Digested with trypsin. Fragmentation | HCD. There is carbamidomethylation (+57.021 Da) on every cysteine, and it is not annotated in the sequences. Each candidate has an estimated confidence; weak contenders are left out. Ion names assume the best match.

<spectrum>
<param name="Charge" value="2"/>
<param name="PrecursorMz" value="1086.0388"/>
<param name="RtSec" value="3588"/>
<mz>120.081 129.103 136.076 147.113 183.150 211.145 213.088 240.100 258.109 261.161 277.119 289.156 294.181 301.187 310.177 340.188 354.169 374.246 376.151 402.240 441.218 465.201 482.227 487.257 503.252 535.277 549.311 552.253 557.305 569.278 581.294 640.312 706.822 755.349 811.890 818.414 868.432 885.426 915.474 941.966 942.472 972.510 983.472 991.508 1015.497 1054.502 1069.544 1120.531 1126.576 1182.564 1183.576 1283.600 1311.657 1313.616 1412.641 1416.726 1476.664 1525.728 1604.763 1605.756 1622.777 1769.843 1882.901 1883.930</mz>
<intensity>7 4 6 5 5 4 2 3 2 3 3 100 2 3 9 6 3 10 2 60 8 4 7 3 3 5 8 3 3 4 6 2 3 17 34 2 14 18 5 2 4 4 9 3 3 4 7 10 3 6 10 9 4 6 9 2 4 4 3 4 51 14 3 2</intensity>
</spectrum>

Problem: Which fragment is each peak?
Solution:
y1 +K 147.113
y2 +Y 310.177
y3 +M 441.218
y4 +Q 569.278
y7 +DIW 983.472
y8 +H 1120.531
y9 +Y 1283.600
y10 +E 1412.641
y10^2 706.822
y11 +I 1525.728
y12 +P 1622.777
y12^2 811.890
y13 +F 1769.843
y13^2 885.426
y14^2 +I 941.966
y15^2 +V 991.508
b2 +(+42.01)-FV 289.156
b3 +I 402.240
b4 +F 549.311
b11 1416.726
y1-H2O 129.103
y4-NH3 552.253
y12-H2O 1604.763
y12-NH3 1605.756
a2 261.161
a3 374.246
PI-CO internal 183.150
PI internal 211.145
PIE internal 340.188
FPIE internal 487.257
PIEY internal 503.252
PIEYH internal 640.312
imm F 120.081
imm Y 136.076
y14^2+i 942.472

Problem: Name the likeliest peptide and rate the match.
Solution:
  (+42.01)-FVIFPIEYHDIWQMYK (prob. 0.99)

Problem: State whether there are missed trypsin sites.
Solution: Missed sites: 0.

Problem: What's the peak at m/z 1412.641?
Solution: That peak, m/z 1412.641, is y10: the last 10 residues (EYHDIWQMYK), charge 1+.

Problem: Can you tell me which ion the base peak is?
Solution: m/z 289.156 is assigned as b2, that is, the first 2 residues (FV), charge 1+.

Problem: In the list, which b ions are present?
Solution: b2, b3, b4 and b11.